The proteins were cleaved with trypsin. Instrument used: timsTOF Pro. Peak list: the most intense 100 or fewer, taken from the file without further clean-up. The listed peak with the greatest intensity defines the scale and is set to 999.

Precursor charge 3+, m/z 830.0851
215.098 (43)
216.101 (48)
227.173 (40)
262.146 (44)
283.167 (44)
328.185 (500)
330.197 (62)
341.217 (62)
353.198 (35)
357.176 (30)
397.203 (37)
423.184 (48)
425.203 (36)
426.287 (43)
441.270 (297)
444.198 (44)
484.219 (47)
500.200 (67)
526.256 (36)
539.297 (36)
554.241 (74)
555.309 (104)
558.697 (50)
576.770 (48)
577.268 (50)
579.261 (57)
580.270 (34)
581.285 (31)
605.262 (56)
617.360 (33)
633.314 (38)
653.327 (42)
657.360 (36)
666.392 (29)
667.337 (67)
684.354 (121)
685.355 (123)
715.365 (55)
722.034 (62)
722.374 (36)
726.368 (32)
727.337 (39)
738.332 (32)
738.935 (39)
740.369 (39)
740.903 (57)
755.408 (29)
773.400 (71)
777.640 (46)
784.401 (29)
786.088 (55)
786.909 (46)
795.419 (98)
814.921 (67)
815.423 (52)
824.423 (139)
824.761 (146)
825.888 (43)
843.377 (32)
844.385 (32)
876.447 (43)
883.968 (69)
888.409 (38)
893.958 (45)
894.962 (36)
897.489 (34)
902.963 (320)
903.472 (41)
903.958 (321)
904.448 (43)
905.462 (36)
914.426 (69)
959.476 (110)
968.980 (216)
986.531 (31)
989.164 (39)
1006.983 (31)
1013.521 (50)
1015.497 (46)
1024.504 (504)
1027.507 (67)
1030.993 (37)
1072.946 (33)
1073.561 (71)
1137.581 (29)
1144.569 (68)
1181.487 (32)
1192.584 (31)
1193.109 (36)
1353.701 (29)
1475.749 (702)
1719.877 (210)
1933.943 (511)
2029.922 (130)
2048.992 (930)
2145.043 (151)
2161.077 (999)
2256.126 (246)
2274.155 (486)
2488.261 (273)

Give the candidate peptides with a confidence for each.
{"DVILNESELPILHTAYTPC(cam)FR": 0.99}

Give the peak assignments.
y4 579.261, y6 +YT 843.377, y7 +A 914.426, y9++ +HT 576.770, y10++ +L 633.314, y12 +PI 1475.749, y15++ +SEL 902.963, y16 +E 1933.943, y17++ +N 1024.504, y18 +L 2161.077, y19 +I 2274.155, y19++ 1137.581, b2 +DV 215.098, b3 +I 328.185, b4 +L 441.270, b5 +N 555.309, b6 +E 684.354, b9 +SEL 1013.521, y15-H2O++ 893.958, y17-H2O++ 1015.497, y19-H2O 2256.126, b6-NH3 667.337, b15-NH3++ 814.921, precursor-NH3+++ 824.423, precursor 2488.261, internal ILN 341.217, internal LNE 357.176, y9++ isotope 577.268, b15-NH3++ isotope 815.423, precursor-NH3+++ isotope 824.761, y6 isotope 844.385, y15++ isotope 903.472

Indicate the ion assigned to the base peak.
Peak at m/z 2161.077, assigned y18: the last 18 residues (LNESELPILHTAYTPCFR), charge 1+.

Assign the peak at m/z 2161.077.
m/z: 2161.077 | Ion: y18 | Description: the last 18 residues (LNESELPILHTAYTPCFR), charge 1+

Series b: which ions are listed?
b2, b3, b4, b5, b6 and b9.